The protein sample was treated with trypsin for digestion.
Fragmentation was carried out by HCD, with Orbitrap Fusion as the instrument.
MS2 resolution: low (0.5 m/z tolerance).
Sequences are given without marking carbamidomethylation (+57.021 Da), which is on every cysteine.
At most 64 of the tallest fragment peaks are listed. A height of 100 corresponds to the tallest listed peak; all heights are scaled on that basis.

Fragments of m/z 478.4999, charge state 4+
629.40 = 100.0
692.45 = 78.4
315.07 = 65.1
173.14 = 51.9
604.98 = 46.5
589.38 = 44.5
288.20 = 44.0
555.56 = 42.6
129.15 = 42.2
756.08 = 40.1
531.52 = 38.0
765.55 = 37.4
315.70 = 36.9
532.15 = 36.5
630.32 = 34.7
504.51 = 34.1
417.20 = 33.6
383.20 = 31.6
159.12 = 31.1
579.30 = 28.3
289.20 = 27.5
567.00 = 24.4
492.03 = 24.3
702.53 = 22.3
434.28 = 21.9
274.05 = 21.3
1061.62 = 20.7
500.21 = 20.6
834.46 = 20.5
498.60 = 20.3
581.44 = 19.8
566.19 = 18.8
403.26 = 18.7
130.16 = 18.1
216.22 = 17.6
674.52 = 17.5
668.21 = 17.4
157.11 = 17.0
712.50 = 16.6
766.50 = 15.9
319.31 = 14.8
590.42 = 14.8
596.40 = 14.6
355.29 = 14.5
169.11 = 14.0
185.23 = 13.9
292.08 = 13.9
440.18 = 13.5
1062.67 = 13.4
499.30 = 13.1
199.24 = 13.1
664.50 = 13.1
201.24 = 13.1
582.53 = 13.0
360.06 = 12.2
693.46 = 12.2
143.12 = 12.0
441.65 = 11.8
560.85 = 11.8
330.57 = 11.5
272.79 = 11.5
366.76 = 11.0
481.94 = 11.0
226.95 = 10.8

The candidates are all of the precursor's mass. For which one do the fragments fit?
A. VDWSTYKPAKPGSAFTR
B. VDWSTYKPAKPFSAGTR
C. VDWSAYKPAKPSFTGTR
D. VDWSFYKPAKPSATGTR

C, namely VDWSAYKPAKPSFTGTR. b and y ions matched in the spectrum: 11 for A, 10 for B, 13 for C and 9 for D.

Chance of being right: 99%
Identified fragments: 604.98 = y16+++, 756.08 = y14++, 531.52 = y10++, 765.55 = y7, 504.51 = y14+++, 159.12 = immonium W, 434.28 = y4, 1061.62 = y10, 581.44 = y5, 668.21 = y6, 157.11 = y1-H2O, 712.50 = y13++, 766.50 = y7 isotope, 1062.67 = y10 isotope